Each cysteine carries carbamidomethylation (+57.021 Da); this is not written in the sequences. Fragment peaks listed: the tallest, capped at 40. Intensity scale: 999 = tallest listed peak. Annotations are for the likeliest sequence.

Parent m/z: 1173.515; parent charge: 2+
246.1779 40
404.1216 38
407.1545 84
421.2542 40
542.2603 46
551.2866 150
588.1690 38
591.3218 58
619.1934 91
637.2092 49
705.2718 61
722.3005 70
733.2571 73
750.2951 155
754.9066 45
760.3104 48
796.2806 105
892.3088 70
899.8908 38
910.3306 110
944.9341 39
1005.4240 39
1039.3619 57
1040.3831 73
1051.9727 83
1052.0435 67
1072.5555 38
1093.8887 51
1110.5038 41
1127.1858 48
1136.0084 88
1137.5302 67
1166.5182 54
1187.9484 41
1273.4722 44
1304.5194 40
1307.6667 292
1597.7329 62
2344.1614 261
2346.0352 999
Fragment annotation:
246.1779 y2
551.2866 y5
1307.6667 y12
1051.9727 y18++
407.1545 b3
637.2092 b5
750.2951 b6
910.3306 b7
1039.3619 b8
619.1934 b5-H2O
733.2571 b6-NH3
892.3088 b7-H2O
722.3005 a6
2346.0352 precursor
Suggested sequence: NEYDDLCEPEQFGVVMSSVK [fairly high, 90%]
Mods: only the fixed ones | Formula: C100H152N24O37S2 | Calculated mass: 2345.0192 Da | Explained intensity: 60% | Backbone bonds with an ion: 8 of 19 | Species: Homo sapiens | Measured neutral mass: 2345.015 Da | Order not shown by the fragments: N1-E2, P9-V15, M16-S18, V19-K20

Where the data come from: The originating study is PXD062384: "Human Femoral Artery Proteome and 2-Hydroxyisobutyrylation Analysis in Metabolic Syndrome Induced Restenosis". The biological material was derived from Homo sapiens. The protease used was trypsin. Data acquired on timsTOF Pro. Peaks come from MaxQuant's processed lists, in which most multiply charged fragments are given as 1+.